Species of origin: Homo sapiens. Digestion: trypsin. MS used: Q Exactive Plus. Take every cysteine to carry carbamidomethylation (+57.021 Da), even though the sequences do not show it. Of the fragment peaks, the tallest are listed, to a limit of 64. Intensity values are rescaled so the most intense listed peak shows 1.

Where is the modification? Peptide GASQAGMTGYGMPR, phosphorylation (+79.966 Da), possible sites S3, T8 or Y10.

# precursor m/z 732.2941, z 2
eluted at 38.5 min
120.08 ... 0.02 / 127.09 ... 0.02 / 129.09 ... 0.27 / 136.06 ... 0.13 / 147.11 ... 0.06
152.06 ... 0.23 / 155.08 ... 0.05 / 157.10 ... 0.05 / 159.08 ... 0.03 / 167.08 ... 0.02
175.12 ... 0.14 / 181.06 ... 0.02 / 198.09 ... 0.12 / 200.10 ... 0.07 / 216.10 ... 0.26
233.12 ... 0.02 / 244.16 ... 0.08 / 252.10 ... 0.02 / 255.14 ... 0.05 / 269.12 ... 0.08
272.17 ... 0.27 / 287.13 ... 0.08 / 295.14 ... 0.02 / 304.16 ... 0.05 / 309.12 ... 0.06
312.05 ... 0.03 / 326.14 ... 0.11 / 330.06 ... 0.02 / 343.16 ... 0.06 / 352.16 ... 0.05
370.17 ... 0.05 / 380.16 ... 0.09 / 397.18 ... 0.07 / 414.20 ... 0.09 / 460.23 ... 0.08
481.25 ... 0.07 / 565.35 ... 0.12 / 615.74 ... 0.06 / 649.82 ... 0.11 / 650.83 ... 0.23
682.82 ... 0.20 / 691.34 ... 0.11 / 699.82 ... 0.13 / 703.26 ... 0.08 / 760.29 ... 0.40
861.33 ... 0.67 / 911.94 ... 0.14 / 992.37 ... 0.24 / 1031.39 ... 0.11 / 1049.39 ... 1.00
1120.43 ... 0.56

Y10 carries the modification: GASQAGMTGY(ph)GMPR. The assignment to Y10 agrees with y5 at 703.26 and y6 at 760.29, while the assignment to T8 does not. On the basis of y7 at 861.33, y9 at 1049.39 and y10 at 1120.43, the site that fits is Y10, not S3.

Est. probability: 99%
Peak identities: 159.08 is internal AS; 175.12 is y1; 198.09 is b3-H2O; 200.10 is internal QA; 216.10 is b3; 255.14 is y2-NH3; 269.12 is internal ASQ-H2O; 272.17 is y2; 287.13 is internal ASQ; 326.14 is b4-H2O; 397.18 is b5-H2O; 460.23 is y4; 615.74 is y11-H2O²⁺; 703.26 is y5; 760.29 is y6; 861.33 is y7; 992.37 is y8; 1031.39 is y9-H2O; 1049.39 is y9; 1120.43 is y10